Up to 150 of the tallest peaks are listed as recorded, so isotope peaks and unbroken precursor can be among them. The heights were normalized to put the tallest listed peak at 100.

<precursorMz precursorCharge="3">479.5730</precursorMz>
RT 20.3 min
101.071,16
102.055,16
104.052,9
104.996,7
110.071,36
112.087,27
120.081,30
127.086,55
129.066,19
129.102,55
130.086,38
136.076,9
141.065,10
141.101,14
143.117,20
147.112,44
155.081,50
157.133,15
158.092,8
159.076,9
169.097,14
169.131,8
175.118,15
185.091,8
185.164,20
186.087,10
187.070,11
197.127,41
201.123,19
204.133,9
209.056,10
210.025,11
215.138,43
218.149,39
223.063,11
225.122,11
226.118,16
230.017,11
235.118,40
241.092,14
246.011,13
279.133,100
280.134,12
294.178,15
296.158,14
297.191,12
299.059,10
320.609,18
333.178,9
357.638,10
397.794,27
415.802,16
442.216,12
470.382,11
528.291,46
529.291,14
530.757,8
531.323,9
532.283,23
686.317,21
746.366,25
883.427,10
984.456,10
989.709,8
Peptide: GPAVQTHNALDDAK (prob. 99%)
Mods: none
Molecular formula: C60H97N19O22
Monoisotopic mass: 1435.7056 Da
Mass error: -5.8 ppm
Cleavages seen: 8 of 13
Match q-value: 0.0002
From protein: Exonuclease domain-containing protein (NITMOv2_2945, A0A0K2GEG1)
Location: 152-165
Measured neutral mass: 1435.697 Da
What each peak is: {"127.086": "a2", "129.102": "y1-H2O", "155.081": "b2", "147.112": "y1", "218.149": "y2", "130.086": "y1-NH3", "110.071": "imm H", "746.366": "y7", "201.123": "y2-NH3", "226.118": "b3", "101.071": "imm Q", "442.216": "y8^2", "883.427": "y8", "984.456": "y9", "333.178": "y3"}

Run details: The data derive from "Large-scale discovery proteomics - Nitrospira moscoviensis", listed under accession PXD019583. The sample was taken from Nitrospira moscoviensis. Experimental condition: run type: fraction series; strain: M-1; genome: NZ_CP011801.1; material: cells; medium: NOB mineral salts medium with nitrite; setting: membrane bioreactor, steady state; extract: soluble protein fraction, high pH reversed-phase fractionated; fraction: high pH fraction 2. Enzyme: trypsin. Recorded on Q Exactive.